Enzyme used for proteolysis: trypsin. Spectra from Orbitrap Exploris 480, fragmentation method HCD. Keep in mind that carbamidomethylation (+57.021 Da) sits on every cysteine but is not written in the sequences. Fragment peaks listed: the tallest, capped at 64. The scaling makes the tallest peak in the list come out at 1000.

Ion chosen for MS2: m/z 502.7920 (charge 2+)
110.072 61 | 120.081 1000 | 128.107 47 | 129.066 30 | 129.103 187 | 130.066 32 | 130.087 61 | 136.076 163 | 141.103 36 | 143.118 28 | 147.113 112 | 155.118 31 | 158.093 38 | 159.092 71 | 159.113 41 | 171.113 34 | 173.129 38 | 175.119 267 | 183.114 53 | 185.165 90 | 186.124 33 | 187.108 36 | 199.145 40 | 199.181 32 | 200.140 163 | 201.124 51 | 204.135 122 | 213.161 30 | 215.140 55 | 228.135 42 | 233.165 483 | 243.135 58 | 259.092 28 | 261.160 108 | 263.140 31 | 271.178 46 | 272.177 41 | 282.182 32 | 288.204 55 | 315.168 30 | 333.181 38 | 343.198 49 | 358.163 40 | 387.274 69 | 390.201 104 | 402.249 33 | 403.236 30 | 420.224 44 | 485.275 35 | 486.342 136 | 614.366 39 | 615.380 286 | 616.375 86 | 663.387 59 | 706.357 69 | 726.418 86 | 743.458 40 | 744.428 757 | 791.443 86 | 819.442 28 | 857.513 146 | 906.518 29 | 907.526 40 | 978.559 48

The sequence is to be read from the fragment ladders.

Charge 2+ and m/z 502.7920 put the neutral mass of the precursor at 1003.569 Da.

y series, read from the C-terminus, starting from water plus a proton (19.018):
y1 175.119: +156.101 = R
y2 288.204: +113.085 = L/I
y3 387.274: +99.070 = V
y4 486.342: +99.068 = V
y5 615.380: +129.038 = E
y6 744.428: +129.048 = E
y7 857.513: +113.085 = L/I
Between the last y ion and the whole peptide (MH+): 147.06 = F

b ladder (N-terminus first), start = proton (1.007):
b2 261.160: +260.153 = tentatively F + L/I, order unknown
b3 390.201: +129.041 = E

The peptide matched here is FLEEVVLR; its mass is calculated as 1003.570 Da. The ladders do not distinguish L from I.

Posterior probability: 99%
Fragment assignments: 120.081 [imm. F], 158.093 [y1-NH3], 175.119 [y1], 185.165 [internal VL-CO], 199.145 [internal VV], 213.161 [internal VL], 215.140 [internal LE-CO], 233.165 [a2], 243.135 [internal LE], 259.092 [internal EE], 261.160 [b2], 271.178 [y2-NH3], 288.204 [y2], 358.163 [internal EEV], 387.274 [y3], 390.201 [b3], 486.342 [y4], 615.380 [y5], 726.418 [y6-H2O], 744.428 [y6], 857.513 [y7]